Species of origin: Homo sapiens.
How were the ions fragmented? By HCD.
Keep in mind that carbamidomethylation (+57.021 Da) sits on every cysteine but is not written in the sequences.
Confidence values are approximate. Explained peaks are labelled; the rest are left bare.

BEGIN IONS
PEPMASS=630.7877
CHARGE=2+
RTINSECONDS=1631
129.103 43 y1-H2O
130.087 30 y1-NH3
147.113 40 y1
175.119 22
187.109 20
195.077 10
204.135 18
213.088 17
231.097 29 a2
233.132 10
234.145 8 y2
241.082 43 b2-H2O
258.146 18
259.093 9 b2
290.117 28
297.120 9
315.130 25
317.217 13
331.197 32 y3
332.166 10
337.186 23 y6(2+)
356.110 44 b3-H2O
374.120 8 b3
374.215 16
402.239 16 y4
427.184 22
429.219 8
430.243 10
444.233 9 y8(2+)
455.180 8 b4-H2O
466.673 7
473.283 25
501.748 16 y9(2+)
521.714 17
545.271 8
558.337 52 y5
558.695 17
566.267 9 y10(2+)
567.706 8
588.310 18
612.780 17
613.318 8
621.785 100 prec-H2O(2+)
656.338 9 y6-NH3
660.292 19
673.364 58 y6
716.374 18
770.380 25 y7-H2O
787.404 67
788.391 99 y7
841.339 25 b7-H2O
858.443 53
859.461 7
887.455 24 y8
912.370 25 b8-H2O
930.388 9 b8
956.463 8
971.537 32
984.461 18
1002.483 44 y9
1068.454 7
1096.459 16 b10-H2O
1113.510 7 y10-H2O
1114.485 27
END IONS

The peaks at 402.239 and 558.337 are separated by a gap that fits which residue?
The spacing comes out at 156.098. That corresponds to arginine (R), residue mass 156.101.

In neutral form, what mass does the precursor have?
With 1.00728 as the proton mass, (m/z − 1.00728) × 2 = 1259.561 Da.

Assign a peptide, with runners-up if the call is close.
  EEDVDDRAPSK (near certain)

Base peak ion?
The peak at m/z 621.785 belongs to prec-H2O(2+), i.e. the whole peptide after loss of water.

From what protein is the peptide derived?
Nucleolar GTP-binding protein 2 (GNL2, Q13823), residues 644 to 654.